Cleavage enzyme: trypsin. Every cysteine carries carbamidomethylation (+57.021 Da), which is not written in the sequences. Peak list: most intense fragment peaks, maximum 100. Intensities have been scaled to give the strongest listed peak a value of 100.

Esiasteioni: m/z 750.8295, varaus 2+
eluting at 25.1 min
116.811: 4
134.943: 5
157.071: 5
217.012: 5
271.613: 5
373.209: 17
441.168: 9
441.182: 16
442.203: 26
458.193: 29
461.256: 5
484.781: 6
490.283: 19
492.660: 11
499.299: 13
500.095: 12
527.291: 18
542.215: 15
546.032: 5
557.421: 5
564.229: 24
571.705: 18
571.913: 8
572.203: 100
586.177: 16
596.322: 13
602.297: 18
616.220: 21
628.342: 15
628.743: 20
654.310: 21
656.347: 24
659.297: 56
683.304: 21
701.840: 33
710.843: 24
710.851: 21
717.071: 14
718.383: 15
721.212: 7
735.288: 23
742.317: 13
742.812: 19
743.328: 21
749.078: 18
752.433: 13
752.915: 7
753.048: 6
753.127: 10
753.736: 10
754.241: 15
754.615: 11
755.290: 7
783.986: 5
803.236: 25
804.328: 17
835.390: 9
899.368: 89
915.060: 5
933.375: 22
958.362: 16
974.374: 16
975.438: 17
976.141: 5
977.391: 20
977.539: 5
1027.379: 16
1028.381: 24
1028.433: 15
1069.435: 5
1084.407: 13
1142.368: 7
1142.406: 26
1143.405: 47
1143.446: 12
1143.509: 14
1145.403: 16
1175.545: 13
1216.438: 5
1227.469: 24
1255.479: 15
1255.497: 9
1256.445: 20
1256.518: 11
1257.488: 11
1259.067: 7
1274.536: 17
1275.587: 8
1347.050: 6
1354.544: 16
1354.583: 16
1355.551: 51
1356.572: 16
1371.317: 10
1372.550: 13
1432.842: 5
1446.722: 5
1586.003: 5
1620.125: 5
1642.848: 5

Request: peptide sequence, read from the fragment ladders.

Precursor m/z = 750.8295, charge = 2+, neutral mass = 1499.644 Da.

Starting from a proton (1.007), the b series reads from the N-terminus:
b(n) 527.291: +526.284 = a gap (residues unknown)
b(n) 656.347: +129.056 = E
b(n) 899.368: +243.021 = Y(+79.97)
b(n) 1142.406: +243.038 = Y(+79.97)
b(n) 1255.479: +113.073 = L/I
b(n) 1354.544: +99.065 = V
Going from the last b ion to the whole peptide (MH+ minus water): 128.10 = K

Putting the steps together: <gap 526.284>EY[Phospho]Y[Phospho]LVK. This is not a full sequence. I and L are not distinguished.

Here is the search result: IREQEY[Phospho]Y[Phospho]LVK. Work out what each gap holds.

526.284 = IREQ (calculated 526.286)
The peptide's calculated mass is 1499.646 Da.

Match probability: 98%
Fragment assignments: [(602.297, "y4"), (974.374, "y6"), (527.291, "b4"), (656.347, "b5"), (899.368, "b6"), (1142.406, "b7"), (571.705, "b7++"), (1255.479, "b8"), (1354.544, "b9"), (1084.407, "y7-H2O"), (441.182, "b6-H2O++"), (499.299, "a4"), (628.342, "a5"), (701.840, "prec-H3PO4++"), (742.317, "prec-NH3++"), (742.812, "prec-NH3++ 13C")]